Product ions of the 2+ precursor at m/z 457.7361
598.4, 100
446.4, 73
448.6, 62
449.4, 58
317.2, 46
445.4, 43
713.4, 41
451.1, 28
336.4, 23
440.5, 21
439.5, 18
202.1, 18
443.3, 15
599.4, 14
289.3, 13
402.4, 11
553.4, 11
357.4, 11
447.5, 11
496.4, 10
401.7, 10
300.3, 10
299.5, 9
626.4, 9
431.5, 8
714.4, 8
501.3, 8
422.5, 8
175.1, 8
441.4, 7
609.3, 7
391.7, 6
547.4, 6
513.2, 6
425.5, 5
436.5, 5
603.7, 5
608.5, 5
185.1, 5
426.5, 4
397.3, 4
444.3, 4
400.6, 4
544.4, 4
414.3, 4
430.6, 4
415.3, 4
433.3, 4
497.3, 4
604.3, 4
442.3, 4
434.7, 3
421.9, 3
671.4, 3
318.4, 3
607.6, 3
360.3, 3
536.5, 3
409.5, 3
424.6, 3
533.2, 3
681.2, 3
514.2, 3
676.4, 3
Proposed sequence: SNDPVLNR
Estimated probability: 99%
Modified residues: none | Elemental formula: C37H63N13O14 | Theoretical neutral mass: 913.4617 Da | Share of listed intensity explained: 43% | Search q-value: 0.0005 | Residues the ladder does not order: S1-N2
Peak labels: 175.1 (y1), 185.1 (b2-17), 202.1 (b2), 289.3 (y2), 317.2 (b3), 357.4 (y6^2), 402.4 (y3), 448.6 (parent-18^2), 501.3 (y4), 513.2 (b5), 598.4 (y5), 599.4 (y5 M+1), 609.3 (b6-17), 626.4 (b6), 713.4 (y6), 714.4 (y6 M+1)

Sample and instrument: Sample: Magallana gigas. Experimental condition: material: gill mitochondria; extract: phosphoprotein-enriched mitochondrial proteins. Cleavage enzyme: trypsin. Expect fragment mass errors of up to 0.5 m/z.